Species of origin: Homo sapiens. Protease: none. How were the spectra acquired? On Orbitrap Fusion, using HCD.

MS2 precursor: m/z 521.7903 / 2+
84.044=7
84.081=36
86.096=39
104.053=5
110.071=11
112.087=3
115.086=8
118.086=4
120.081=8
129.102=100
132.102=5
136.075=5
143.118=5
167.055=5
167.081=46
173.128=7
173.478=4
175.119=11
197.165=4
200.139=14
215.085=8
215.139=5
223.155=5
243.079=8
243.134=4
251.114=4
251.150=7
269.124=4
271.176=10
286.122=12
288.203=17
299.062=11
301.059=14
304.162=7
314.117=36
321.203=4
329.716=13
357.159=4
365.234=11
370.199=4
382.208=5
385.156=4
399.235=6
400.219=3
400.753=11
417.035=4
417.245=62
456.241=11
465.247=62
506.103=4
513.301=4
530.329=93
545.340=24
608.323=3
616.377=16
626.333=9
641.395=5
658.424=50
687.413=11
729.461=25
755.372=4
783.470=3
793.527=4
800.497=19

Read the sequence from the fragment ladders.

The precursor at m/z 521.7903, charge 2+, has a neutral mass of 1041.566 Da.

y ladder from the C-terminus, baseline water + proton = 19.018:
y1 132.102: +113.084 = L/I
y2 288.203: +156.101 = R
y3 417.245: +129.042 = E
y4 530.329: +113.084 = L/I
y5 658.424: +128.095 = K
y6 729.461: +71.037 = A
y7 800.497: +71.036 = A
From: last y ion; to: whole peptide (MH+); difference: 242.08 = an open gap

Beginning at a proton (1.007), read the b ions from the N-terminus:
b ion 243.079: +242.072 = an open gap
b ion 314.117: +71.038 = A
b ion 385.156: +71.039 = A
b ion 626.333: +241.177 = possibly K + L/I
b ion 755.372: +129.039 = E
How far from the last b ion to MH+ minus water? 269.19 = possibly L/I + R

Reading, N- to C-terminus: <242.072>AAKLERL (unresolved stretches are given as masses). Read L as L or I.

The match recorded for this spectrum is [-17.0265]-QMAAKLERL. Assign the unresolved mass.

242.072 Da is [-17.0265]-QM, whose residues add up to 242.073.
Calculated mass 1041.564 Da; observed 1041.566 Da.

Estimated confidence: 0.99
Peak assignments: [(530.329, "y4"), (417.245, "y3"), (658.424, "y5"), (86.096, "immonium L/I"), (84.081, "immonium K-NH3"), (314.117, "b3"), (729.461, "y6"), (800.497, "y7"), (288.203, "y2"), (200.139, "internal-AK"), (329.716, "y5^2"), (286.122, "a3"), (365.234, "y6^2"), (400.753, "y7^2"), (456.241, "b8^2"), (271.176, "y2-NH3"), (626.333, "b6"), (243.079, "b2"), (215.085, "a2"), (84.044, "a1"), (399.235, "y3-H2O"), (132.102, "y1"), (641.395, "y5-NH3"), (215.139, "internal-LE-CO"), (104.053, "immonium M"), (243.134, "internal-LE"), (755.372, "b7"), (385.156, "b4"), (321.203, "y5-NH3^2"), (357.159, "a4"), (513.301, "y4-NH3"), (112.087, "immonium R-NH3"), (608.323, "b6-H2O"), (783.470, "y7-NH3"), (400.219, "y3-NH3")]